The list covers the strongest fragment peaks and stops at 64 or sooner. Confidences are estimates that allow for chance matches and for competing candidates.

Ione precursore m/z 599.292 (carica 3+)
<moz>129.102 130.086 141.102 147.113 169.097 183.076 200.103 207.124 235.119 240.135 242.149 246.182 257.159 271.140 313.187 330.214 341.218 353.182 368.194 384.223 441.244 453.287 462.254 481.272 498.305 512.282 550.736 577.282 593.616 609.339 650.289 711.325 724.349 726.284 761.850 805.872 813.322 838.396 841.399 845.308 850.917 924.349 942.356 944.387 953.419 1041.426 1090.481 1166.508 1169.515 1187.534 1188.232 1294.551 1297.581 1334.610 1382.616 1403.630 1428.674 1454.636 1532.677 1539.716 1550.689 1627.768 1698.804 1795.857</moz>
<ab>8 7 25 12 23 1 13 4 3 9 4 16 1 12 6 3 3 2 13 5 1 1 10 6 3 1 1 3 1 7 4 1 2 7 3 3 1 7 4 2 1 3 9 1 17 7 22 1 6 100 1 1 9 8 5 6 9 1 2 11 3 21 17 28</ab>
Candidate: PAAQLQPHDNFDSEVK, probability 99%
Mods: none | Molecular formula: C78H118N22O27 | Monoisotopic mass: 1794.8537 Da | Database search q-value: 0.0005 | Neutral mass: 1794.854 Da | Order taken from the database: none
Assignments:
* 147.113 = y1
* 246.182 = y2
* 462.254 = y4
* 577.282 = y5
* 724.349 = y6
* 838.396 = y7
* 953.419 = y8
* 1090.481 = y9
* 1187.534 = y10
* 1428.674 = y12
* 1627.768 = y14
* 1698.804 = y15
* 169.097 = b2
* 240.135 = b3
* 368.194 = b4
* 481.272 = b5
* 609.339 = b6
* 1334.610 = b12
* 711.325 = b13 2+
* 1550.689 = b14
* 129.102 = y1-H2O
* 130.086 = y1-NH3
* 1169.515 = y10-H2O
* 1297.581 = y11-H2O
* 1539.716 = y13-NH3
* 805.872 = y14-NH3 2+
* 841.399 = y15-NH3 2+
* 1403.630 = b13-H2O
* 1532.677 = b14-H2O
* 141.102 = a2
* 593.616 = prec-NH3 3+
* 1795.857 = prec
* 200.103 = internal-AQ
* 207.124 = internal-PH-CO
* 235.119 = internal-PH
* 242.149 = internal-QL
* 271.140 = internal-AAQ
* 313.187 = internal-AQL
* 384.223 = internal-AAQL
* 441.244 = internal-AQLQ
* 726.284 = internal-PHDNFD

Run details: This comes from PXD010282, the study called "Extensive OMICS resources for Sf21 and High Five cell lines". Species in the dataset: Spodoptera frugiperda and Trichoplusia ni. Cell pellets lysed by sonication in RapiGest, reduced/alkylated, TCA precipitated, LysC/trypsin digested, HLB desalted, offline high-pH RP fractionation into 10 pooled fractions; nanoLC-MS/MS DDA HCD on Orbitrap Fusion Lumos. The sample: strain: High Five; material: cells; extract: tryptic peptides, high pH reversed-phase prefractionated; method: MaxQuant Andromeda peak list, HCD FTMS. Digestion was done with trypsin. The software merged each recognised isotope cluster into one peak at charge 1.